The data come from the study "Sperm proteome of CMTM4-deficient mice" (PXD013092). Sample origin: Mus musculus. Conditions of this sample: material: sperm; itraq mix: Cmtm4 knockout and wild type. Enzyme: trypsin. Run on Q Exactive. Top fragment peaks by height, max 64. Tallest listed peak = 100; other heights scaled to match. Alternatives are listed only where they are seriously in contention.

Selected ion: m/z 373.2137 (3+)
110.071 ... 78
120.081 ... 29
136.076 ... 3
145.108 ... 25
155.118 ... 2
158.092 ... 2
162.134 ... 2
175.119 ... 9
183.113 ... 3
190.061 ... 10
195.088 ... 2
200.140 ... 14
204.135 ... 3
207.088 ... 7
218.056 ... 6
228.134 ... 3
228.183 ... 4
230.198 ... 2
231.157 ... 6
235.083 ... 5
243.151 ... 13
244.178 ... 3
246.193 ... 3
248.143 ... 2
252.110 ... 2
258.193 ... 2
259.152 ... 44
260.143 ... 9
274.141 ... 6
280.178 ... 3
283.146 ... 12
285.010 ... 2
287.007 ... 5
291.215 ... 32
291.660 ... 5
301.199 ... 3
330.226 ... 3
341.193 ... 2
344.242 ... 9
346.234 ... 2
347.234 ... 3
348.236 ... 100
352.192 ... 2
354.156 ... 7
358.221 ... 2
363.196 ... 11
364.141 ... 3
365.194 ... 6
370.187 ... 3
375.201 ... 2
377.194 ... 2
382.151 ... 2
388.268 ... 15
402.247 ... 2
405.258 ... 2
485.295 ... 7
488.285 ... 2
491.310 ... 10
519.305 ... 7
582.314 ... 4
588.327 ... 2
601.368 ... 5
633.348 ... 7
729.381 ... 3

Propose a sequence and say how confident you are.
1. [iTRAQ4plex]-NLFNHGK[iTRAQ4plex] - 90%

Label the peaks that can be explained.
291.215 = y_1+ +K[iTRAQ4plex], 348.236 = y_2+ +G, 485.295 = y_3+ +H, 243.151 = y_3++, 259.152 = b_1+ +[iTRAQ4plex]-N, 519.305 = b_3+ +LF, 633.348 = b_4+ +N, 330.226 = y_2-H2O+, 582.314 = y_4-NH3+, 291.660 = y_4-NH3++, 729.381 = y_5-NH3+, 365.194 = y_5-NH3++, 377.194 = b_5-NH3++, 231.157 = a_1+, 344.242 = a_2+, 491.310 = a_3+, 195.088 = int HG, 252.110 = int NH, 375.201 = int LFN, 110.071 = imm H, 120.081 = imm F, 145.108 = intact tag

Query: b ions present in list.
b1, b3 and b4.

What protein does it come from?
A-kinase anchor protein 4 (Akap4, Q60662), residues 409 to 415 (not unique: other genes encoding it, 1).

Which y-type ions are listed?
y1, y2 and y3.

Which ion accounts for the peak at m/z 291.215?
m/z 291.215: y_1+, the last residue (K), charge 1+.